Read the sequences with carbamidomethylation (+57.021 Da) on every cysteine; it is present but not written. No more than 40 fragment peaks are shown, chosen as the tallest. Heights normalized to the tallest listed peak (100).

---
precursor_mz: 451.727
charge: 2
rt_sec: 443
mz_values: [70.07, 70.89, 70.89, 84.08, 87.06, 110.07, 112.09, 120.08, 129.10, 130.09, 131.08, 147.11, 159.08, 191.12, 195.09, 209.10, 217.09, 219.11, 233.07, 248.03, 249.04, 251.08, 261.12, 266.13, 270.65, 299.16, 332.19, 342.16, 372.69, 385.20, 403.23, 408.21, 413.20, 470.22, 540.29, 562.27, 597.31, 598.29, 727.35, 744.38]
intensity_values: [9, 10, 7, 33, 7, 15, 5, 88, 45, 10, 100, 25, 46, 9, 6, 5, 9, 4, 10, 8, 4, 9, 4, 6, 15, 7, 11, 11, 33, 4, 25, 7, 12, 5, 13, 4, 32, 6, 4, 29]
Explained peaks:
| m/z | ion |
|---|---|
| 147.11 | y1 |
| 332.19 | y3 |
| 403.23 | y4 |
| 540.29 | y5 |
| 270.65 | y5 2+ |
| 597.31 | y6 |
| 299.16 | y6 2+ |
| 744.38 | y7 |
| 372.69 | y7 2+ |
| 408.21 | y8 2+ |
| 159.08 | b2 |
| 129.10 | y1-H2O |
| 130.09 | y1-NH3 |
| 727.35 | y7-NH3 |
| 131.08 | a2 |
| 191.12 | int. AF-CO |
| 195.09 | int. GH |
| 209.10 | int. HA |
| 219.11 | int. AF |
| 266.13 | int. GHA |
| 342.16 | int. FGH |
| 413.20 | int. AFGH |
| 84.08 | Imm-K-NH3 |
| 110.07 | Imm-H |
| 120.08 | Imm-F |
Best candidate: SAFGHAGQK, 0.99
Matched intensity: 85% | Cleavages seen: 7 of 8 | Residues the ladder does not order: G7-Q8

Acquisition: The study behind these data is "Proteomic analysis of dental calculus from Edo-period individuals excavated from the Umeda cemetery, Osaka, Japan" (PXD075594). Sample conditions: organism: Homo sapiens; material: dental calculus (archaeological). The proteins had been digested by trypsin. How were the spectra acquired? On Q Exactive Plus, using HCD.